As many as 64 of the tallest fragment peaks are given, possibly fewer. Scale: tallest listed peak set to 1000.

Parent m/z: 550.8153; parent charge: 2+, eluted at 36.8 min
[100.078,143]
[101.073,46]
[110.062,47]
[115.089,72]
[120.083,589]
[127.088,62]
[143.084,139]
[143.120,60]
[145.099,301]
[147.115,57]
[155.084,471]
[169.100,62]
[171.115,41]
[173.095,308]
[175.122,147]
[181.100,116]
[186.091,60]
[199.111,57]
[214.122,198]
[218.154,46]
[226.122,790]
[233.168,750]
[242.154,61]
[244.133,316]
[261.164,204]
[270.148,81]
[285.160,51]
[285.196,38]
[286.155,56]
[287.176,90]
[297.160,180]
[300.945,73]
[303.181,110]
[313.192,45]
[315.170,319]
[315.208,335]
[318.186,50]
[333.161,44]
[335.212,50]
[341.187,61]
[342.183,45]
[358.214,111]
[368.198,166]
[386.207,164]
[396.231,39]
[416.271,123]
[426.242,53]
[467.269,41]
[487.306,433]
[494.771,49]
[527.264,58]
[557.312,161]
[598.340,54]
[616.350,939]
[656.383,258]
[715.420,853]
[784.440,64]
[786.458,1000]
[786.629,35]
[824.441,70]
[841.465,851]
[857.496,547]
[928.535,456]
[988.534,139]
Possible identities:
1) ATAAAVEALQR: 0.99
Mods: none; Calculated monoisotopic mass: 1099.5986 Da; Mass error: +15.9 ppm; Share of listed intensity explained: 64%; Bonds covered: 9 of 10; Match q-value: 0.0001; Neutral mass: 1099.616 Da; Order taken from the database: A1-T2
Peak annotations:
101.073  imm Q
115.089  internal AA-CO
143.084  internal AA
143.120  internal AV-CO
145.099  a2
155.084  b2-H2O
171.115  internal AV
173.095  b2
175.122  y1
214.122  internal AAA
226.122  b3-H2O
242.154  internal LQ
244.133  b3
286.155  y2-NH3
287.176  a4
297.160  b4-H2O
303.181  y2
313.192  internal ALQ
315.170  b4
358.214  y6 2+
368.198  b5-H2O
386.207  b5
416.271  y3
467.269  b6-H2O
487.306  y4
598.340  y5-H2O
616.350  y5
715.420  y6
786.458  y7
857.496  y8
928.535  y9
Apparently also in the isolation window: LFGQVNQPAK [z=2] - y1 147.115, y2 218.154, b2 261.164, y3 315.208, b3 318.186, y5 557.312, y6 656.383, y7 784.440, y8 841.465, y9 988.534

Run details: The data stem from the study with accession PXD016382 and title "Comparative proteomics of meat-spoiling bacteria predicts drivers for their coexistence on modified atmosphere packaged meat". Recorded for this sample: material: bacterial cells; medium: meat simulation medium; time: exponential growth phase. Digestion: trypsin. Data were collected with HCD fragmentation on Q Exactive HF-X.